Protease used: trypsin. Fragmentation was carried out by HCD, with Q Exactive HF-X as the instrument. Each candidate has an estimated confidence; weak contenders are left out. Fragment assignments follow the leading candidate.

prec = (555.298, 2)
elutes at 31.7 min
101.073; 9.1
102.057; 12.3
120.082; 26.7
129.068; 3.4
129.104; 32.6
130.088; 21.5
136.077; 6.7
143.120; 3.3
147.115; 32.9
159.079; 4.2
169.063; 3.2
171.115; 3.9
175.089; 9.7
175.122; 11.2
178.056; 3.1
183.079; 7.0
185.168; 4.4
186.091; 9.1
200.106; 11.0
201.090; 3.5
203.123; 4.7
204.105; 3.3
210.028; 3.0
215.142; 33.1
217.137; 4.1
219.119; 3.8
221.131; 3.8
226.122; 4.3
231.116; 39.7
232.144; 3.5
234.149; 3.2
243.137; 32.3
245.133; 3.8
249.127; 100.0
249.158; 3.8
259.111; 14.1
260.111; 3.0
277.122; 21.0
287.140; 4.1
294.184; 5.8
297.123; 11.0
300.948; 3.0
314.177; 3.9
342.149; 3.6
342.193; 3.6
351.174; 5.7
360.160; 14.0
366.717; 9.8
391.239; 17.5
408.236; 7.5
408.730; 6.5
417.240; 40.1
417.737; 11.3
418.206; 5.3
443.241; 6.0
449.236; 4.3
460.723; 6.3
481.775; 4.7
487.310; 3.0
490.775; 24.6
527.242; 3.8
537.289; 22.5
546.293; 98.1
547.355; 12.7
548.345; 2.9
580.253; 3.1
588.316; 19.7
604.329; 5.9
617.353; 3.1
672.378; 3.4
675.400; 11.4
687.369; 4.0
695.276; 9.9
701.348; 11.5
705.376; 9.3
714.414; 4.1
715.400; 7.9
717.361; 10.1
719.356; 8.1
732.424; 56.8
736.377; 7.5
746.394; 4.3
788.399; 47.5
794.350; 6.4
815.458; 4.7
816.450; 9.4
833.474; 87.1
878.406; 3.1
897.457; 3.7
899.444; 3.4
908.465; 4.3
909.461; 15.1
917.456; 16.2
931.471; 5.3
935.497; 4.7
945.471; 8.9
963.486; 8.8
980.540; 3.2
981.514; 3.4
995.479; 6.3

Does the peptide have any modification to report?
No modifications to list.

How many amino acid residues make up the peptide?
Its length is 9 residues.

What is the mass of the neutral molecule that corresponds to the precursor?
1108.581 Da, from (m/z − 1.00728) × 2.

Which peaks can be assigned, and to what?
imm(Q) (101.073); a1 (102.057); imm(F) (120.082); y1-H2O (129.104); y1-NH3 (130.088); y1 (147.115); int(TG) (159.079); int(GQ) (186.091); int(PF-CO) (217.137); int(PF) (245.133); a2 (249.127); b2-H2O (259.111); b2 (277.122); int(TGQ) (287.140); y2 (294.184); int(GQR) (342.193); b6-H2O++ (351.174); b3-H2O (360.160); y6++ (366.717); y3 (391.239); y7-H2O++ (408.236); y7-NH3++ (408.730); y7++ (417.240); int(TGQR) (443.241); y8-H2O++ (481.775); y8++ (490.775); prec-H2O++ (546.293); y5 (675.400); b6-H2O (701.348); y6-NH3 (715.400); b6 (719.356); y6 (732.424); y7-H2O (815.458); y7-NH3 (816.450); y7 (833.474); b8-H2O (945.471); b8 (963.486); y8 (980.540)

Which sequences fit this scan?
EFTGQRPFK
Probability: 99%
Competing matches: n/a

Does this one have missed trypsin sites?
Count: 0.